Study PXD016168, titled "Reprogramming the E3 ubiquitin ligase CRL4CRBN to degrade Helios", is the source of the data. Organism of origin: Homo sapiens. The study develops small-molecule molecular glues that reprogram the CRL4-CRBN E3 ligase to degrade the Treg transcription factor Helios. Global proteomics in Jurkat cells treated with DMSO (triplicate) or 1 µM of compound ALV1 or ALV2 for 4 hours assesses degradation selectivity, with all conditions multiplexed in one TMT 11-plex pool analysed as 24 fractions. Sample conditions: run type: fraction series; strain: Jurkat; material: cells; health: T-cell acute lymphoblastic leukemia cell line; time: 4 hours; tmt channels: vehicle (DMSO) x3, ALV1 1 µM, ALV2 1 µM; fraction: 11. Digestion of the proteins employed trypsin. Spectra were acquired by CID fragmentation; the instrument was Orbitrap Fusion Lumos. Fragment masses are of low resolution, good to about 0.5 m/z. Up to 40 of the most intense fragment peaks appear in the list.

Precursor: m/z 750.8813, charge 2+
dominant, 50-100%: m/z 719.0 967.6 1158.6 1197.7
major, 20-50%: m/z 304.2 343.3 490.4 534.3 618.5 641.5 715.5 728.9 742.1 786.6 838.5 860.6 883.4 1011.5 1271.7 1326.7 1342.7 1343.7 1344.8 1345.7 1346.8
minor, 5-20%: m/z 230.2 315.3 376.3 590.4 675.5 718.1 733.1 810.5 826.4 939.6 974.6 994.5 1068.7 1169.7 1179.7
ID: (+229.16)-LFQGYETEER [99%]
Theoretical neutral mass: 1499.7459 Da
Matched intensity: 60%
Backbone bonds with an ion: 9 of 9
Protein: Male-specific lethal 1 homolog (MSL1, Q68DK7)
Neutral mass: 1499.748 Da
Assigned peaks: 304.2: y2, 315.3: a1, 343.3: b1, 490.4: b2, 534.3: y4, 590.4: a3, 618.5: b3, 675.5: b4, 742.1: prec-H2O 2+, 810.5: a5, 826.4: y6, 838.5: b5, 883.4: y7, 939.6: a6, 967.6: b6, 994.5: y8-NH3, 1011.5: y8, 1068.7: b7, 1158.6: y9, 1169.7: a8, 1179.7: b8-H2O, 1197.7: b8, 1326.7: b9